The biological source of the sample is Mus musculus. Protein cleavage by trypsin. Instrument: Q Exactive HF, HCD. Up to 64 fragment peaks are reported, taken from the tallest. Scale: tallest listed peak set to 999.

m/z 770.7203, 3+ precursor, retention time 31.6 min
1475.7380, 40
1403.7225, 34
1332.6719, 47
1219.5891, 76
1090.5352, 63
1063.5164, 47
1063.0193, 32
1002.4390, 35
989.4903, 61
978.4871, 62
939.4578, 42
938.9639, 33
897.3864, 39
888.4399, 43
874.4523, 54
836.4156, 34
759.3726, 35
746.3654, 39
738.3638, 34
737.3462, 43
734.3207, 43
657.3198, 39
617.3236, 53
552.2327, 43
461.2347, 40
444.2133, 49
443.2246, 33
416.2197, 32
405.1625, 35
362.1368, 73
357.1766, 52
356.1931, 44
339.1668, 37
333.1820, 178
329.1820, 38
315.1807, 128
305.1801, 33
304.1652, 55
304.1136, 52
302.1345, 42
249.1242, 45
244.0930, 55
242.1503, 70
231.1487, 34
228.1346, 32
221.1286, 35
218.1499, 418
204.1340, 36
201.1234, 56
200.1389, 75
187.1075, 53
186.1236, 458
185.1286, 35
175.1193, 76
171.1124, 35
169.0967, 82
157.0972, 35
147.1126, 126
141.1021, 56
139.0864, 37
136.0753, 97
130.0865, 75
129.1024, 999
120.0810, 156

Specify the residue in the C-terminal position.
Lysine, written K.

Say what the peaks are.
147.1126 -> y1; 218.1499 -> y2; 333.1820 -> y3; 461.2347 -> y4; 617.3236 -> y6; 746.3654 -> y7; 874.4523 -> y8; 989.4903 -> y9; 1090.5352 -> y10; 1219.5891 -> y11; 1332.6719 -> y12; 888.4399 -> y17²⁺; 938.9639 -> y18²⁺; 1063.0193 -> y20²⁺; 186.1236 -> b2; 737.3462 -> b7; 836.4156 -> b8; 978.4871 -> b10; 129.1024 -> y1-H2O; 130.0865 -> y1-NH3; 200.1389 -> y2-H2O; 201.1234 -> y2-NH3; 443.2246 -> y4-H2O; 444.2133 -> y4-NH3; 169.0967 -> b2-NH3; 315.1807 -> b3-H2O; 157.0972 -> int GV; 171.1124 -> int VA; 185.1286 -> int AI; 221.1286 -> int FT-CO; 228.1346 -> int VQ; 242.1503 -> int VAA; 244.0930 -> int QN[Deamidated]; 249.1242 -> int FT; 302.1345 -> int SDV; 304.1136 -> int TSD; 357.1766 -> int DVAA; 405.1625 -> int TTSD; 120.0810 -> imm(F); 939.4578 -> y18²⁺+i; 1063.5164 -> y20²⁺+i

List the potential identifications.
GKFTTSDVAAIETDKEGVQN[Deamidated]AK
Est. probability: 99%